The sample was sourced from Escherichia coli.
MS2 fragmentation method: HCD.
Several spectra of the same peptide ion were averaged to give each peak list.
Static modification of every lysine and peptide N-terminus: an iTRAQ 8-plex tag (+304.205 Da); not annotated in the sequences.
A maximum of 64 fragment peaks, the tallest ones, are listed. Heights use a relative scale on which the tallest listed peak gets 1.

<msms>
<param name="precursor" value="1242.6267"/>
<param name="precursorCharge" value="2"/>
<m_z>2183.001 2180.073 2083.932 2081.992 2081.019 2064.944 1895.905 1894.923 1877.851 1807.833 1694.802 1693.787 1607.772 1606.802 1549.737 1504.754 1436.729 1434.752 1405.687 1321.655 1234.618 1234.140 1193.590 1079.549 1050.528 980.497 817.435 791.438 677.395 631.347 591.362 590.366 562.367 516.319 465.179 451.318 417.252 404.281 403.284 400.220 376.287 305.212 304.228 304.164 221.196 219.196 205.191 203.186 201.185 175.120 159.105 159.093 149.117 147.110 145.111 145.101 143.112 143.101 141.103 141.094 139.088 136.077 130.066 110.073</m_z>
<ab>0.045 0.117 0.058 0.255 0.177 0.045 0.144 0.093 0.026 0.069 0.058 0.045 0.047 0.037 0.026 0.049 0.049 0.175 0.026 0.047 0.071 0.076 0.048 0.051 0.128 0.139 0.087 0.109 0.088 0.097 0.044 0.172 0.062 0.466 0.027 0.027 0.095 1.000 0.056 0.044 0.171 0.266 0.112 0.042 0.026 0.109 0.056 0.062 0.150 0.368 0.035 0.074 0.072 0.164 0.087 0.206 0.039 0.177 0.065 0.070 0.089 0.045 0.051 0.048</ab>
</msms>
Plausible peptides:
1) VWSNSGDLQNVYWDVLER [99%]
Monoisotopic mass: 2483.2388 Da
Matched intensity: 70%
Bond coverage: 17 of 17
Source protein: Small-conductance mechanosensitive channel (mscS, P0C0S1)
Position in protein: 239-256
Taxon: Escherichia coli
Order not fixed by the main ion series: none
What each peak is: 136.077 = imm Y | 159.093 = imm W | 175.120 = y1 | 304.164 = y2 | 305.212 = intact tag | 376.287 = a1 | 400.220 = y3-NH3 | 404.281 = b1 | 417.252 = y3 | 465.179 = internal-YWD | 516.319 = y4 | 562.367 = a2 | 590.366 = b2 | 591.362 = b2 13C | 631.347 = y5 | 677.395 = b3 | 791.438 = b4 | 817.435 = y6 | 980.497 = y7 | 1050.528 = b7 | 1079.549 = y8 | 1193.590 = y9 | 1234.140 = precursor-NH3 2+ | 1321.655 = y10 | 1405.687 = b10 | 1434.752 = y11 | 1504.754 = b11 | 1549.737 = y12 | 1606.802 = y13 | 1693.787 = y14 | 1694.802 = y14 13C | 1807.833 = y15 | 1877.851 = y16-NH3 | 1894.923 = y16 | 1895.905 = y16 13C | 2081.019 = y17 | 2081.992 = y17 13C